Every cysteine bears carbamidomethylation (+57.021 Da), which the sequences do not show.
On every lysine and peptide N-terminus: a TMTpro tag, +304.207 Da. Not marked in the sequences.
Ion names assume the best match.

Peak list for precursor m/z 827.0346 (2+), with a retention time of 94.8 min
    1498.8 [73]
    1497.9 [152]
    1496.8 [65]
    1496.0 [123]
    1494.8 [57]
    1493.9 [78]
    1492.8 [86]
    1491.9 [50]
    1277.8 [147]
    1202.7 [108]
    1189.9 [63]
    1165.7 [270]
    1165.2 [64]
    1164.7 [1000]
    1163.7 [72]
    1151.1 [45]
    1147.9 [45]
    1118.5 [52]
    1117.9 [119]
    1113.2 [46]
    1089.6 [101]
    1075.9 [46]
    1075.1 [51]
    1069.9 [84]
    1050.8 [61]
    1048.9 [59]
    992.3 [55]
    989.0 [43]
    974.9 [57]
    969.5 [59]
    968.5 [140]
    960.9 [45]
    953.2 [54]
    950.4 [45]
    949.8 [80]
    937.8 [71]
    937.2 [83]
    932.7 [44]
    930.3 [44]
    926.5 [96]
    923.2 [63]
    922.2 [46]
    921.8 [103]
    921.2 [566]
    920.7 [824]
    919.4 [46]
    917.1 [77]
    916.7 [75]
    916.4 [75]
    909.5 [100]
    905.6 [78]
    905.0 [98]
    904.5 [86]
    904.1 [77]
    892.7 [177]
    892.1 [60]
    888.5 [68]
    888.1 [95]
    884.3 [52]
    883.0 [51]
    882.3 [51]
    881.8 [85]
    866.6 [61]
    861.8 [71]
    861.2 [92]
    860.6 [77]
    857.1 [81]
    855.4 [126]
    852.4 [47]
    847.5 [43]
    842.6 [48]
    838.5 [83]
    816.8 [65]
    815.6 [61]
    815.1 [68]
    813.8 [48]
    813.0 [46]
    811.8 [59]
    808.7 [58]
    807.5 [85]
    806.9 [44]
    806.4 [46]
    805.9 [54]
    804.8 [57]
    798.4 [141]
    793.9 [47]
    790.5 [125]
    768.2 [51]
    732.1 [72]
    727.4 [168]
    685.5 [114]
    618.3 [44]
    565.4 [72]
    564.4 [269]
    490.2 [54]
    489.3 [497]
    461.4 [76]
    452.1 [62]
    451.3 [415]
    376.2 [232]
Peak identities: 376.2 b(1), 451.3 y(1), 452.1 y(1) isotope, 461.4 a(2), 489.3 b(2), 490.2 b(2) isotope, 564.4 y(2), 565.4 y(2) isotope, 685.5 b(4), 727.4 y(3), 798.4 b(5), 838.5 y(4)-17, 855.4 y(4), 909.5 b(6)-17, 926.5 b(6), 968.5 y(5), 969.5 y(5) isotope, 1089.6 b(7), 1164.7 y(7), 1202.7 b(8), 1277.8 y(8)
First choice: AIPVIQYLK - high
PTMs: only the fixed ones | Chemical formula: C67[13C]14H135N13[15N]4O18 | Calculated monoisotopic mass: 1652.0522 Da | Precursor mass error: +1.5 ppm | Matched intensity: 37% | Observed mass: 1652.055 Da

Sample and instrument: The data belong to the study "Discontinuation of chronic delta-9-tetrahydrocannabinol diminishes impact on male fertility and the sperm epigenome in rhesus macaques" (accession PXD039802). The sample was prepared from Macaca mulatta. Recorded for this sample: run type: fraction series; material: seminal fluid; mixed conditions: pre-THC, moderate THC, heavy THC and post-discontinuation samples plus pooled reference. Peptides were produced with trypsin as the protease. Instrument | Orbitrap Fusion. Fragment masses are of low resolution, good to about 0.5 m/z.